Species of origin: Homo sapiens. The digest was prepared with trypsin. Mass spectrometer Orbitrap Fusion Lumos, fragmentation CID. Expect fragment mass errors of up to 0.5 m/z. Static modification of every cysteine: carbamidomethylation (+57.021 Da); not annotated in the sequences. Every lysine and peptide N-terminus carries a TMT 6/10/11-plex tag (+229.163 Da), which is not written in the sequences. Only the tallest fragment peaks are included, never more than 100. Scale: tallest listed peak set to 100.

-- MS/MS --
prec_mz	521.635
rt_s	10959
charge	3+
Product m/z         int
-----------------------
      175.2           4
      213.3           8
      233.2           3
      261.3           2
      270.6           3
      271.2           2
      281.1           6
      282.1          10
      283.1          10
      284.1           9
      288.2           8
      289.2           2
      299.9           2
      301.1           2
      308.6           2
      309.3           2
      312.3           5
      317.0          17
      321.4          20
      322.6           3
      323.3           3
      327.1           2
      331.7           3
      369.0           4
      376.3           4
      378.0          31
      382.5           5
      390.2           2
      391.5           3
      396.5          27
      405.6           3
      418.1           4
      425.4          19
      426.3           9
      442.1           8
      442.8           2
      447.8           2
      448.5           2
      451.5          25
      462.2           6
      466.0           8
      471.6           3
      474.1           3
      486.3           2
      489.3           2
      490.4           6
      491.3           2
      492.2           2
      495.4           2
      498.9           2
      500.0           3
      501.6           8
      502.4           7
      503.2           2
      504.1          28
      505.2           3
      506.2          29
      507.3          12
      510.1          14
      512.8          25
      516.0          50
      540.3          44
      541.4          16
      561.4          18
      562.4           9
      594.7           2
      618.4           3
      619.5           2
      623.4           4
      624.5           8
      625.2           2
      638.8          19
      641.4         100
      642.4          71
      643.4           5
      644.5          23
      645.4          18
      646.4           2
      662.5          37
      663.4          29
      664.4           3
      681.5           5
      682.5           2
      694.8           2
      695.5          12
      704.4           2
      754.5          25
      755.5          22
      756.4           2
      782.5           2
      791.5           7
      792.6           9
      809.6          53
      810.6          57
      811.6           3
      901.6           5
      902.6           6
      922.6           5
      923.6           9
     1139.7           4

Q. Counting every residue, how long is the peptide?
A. Residue count: 11.

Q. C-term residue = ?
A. Arginine (R).

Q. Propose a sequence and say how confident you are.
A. FIATFITDHIR (99%)

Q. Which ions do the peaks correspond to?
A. 641.4 (y5) | 809.6 (b5) | 516.0 (parent-H2O³⁺) | 540.3 (y4) | 662.5 (b4) | 378.0 (y6²⁺) | 396.5 (b5-H2O²⁺ or y10³⁺) | 754.5 (y6) | 512.8 (b7²⁺) | 451.5 (y7²⁺) | 644.5 (b4-H2O) | 321.4 (y5²⁺) | 638.8 (b9²⁺) | 425.4 (y3) | 561.4 (b3) | 541.4 (y4 M+1) | 562.4 (b3 M+1) | 288.2 (y2) | 213.3 (y3²⁺) | 791.5 (b5-H2O) | 490.4 (b2) | 922.6 (b6) | 901.6 (y7) | 175.2 (y1) | 623.4 (y5-H2O) | 491.3 (b2 M+1)

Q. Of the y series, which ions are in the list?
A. y1, y2, y3, y4, y5, y6 and y7.